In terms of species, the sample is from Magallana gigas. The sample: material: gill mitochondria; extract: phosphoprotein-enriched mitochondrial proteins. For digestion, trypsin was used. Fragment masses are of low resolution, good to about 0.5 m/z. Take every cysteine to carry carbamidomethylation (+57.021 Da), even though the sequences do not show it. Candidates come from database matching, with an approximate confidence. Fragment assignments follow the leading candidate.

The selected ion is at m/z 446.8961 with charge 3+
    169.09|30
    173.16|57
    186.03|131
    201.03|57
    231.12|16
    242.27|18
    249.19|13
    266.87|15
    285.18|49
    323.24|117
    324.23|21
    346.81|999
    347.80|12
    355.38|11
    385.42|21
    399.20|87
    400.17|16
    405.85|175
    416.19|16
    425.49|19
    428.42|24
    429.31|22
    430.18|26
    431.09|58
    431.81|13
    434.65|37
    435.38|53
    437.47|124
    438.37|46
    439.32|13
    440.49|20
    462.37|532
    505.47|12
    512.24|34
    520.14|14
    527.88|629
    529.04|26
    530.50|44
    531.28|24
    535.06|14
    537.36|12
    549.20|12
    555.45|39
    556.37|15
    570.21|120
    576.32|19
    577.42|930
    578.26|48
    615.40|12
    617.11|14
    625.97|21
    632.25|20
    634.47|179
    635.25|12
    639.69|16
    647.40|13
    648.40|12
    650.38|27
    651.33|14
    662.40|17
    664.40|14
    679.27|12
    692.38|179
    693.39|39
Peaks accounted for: 169.09 b2-NH3, 186.03 b2, 285.18 b3, 346.81 b6(2+), 399.20 b4-NH3 or y4-H2O, 405.85 y7(2+), 462.37 y8(2+), 512.24 b5-NH3, 527.88 y9(2+), 577.42 y10(2+), 634.47 y11(2+), 692.38 b6, 693.39 b6 M+1
Possible sequences: {"ANVMLYDDAAKK": "99%"}
PTMs: none
Elemental formula: C58H95N15O19S
Calculated monoisotopic mass: 1337.6649 Da
Intensity explained: 73%
Bonds covered: 6 of 11
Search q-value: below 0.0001
Stretches of unproven order: D7-K12